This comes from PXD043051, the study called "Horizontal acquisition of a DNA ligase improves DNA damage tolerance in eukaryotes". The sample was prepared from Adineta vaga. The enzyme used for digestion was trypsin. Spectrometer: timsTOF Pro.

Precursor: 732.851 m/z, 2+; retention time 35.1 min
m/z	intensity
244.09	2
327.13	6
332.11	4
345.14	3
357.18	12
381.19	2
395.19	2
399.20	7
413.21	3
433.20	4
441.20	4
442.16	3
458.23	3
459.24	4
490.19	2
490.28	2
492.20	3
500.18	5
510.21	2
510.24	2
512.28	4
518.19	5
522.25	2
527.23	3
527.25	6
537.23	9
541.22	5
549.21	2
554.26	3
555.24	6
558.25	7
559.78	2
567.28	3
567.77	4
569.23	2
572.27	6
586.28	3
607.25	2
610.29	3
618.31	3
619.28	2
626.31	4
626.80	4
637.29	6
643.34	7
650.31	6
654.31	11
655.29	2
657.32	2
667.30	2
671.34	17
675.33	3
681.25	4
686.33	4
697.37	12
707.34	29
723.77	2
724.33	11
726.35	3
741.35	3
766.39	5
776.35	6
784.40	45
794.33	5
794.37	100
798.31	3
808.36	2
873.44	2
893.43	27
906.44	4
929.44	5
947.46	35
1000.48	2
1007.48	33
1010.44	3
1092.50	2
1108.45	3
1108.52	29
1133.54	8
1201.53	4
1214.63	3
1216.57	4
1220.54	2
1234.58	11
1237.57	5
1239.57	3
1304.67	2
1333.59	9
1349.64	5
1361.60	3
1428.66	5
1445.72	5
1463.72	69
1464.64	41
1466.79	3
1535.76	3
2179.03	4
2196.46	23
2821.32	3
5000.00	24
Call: LNETNVSGC[Carbamidomethyl]MIAR (high, 99%)
Mods: carbamidomethylation on C9; Neutral mass: 1463.687 Da
Fragment ions:
  794.37 y7
  1007.48 y9
  707.34 y6
  1108.52 y10
  893.43 y8
  671.34 b6
  357.18 b3
  654.31 b6-NH3
  1333.59 y12-H2O
  643.34 a6
  327.13 int. NET-H2O
  555.24 b5-NH3
  776.35 y7-H2O
  650.31 y5
  572.27 b5
  1237.57 y11
  1201.53 b11-H2O
  441.20 b4-NH3
  345.14 int. NET
  741.35 b7-NH3
  554.26 b5-H2O
  458.23 b4
  667.30 y12-H2O^2
  1220.54 y11-NH3
  490.28 y4
  619.28 y11^2